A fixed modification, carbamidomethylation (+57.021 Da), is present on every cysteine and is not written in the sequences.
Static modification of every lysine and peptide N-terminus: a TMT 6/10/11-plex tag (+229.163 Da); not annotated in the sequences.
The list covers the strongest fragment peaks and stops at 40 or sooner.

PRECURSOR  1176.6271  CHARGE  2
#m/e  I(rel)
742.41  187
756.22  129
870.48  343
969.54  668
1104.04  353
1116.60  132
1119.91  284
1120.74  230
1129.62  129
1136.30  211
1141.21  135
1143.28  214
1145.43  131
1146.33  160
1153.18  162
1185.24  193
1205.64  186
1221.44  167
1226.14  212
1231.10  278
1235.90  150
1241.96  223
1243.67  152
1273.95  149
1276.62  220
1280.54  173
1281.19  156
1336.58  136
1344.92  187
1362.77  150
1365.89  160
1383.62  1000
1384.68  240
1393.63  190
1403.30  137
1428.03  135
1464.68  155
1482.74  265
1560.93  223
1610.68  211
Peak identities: y4 (756.22); y11 (1383.62); y12 (1482.74); y13 (1610.68); b5 (742.41); b6 (870.48); b7 (969.54); y12-H2O (1464.68); y11 13C (1384.68)
Top hit: QGTLIQVPSSAGEVGCYK
Chance of being right: 90%
Modifications: only the fixed ones
Formula: C97[13C]8H172N24[15N]2O32S
Calculated mass: 2351.2561 Da
Mass error: -7.0 ppm
Cleavages seen: 4 of 17
Protein: Reversion-inducing cysteine-rich protein with Kazal motifs (RECK, O95980)
Residues: 539-556
Measured neutral mass: 2351.240 Da

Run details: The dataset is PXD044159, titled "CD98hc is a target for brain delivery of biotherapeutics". Source species: Homo sapiens. The study engineers an Fc-based transport vehicle binding CD98hc (SLC3A2) to carry antibodies across the blood-brain barrier, and characterises its kinetics and biodistribution in knock-in mice and cynomolgus monkeys. These runs are TMT-multiplexed proteomics of isolated brain vessels (capillaries), likely used to profile membrane transporter targets such as CD98hc at the blood-brain barrier. The runs are two TMT sets, each split into 8 high-pH fractions. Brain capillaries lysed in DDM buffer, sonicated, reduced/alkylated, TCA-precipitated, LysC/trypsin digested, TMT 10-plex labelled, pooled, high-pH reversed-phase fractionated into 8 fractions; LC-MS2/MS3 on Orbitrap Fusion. Proteolysis: trypsin. Instrument: Orbitrap Fusion; fragmentation: CID. Fragments were measured at unit resolution, so match them within 0.5 m/z.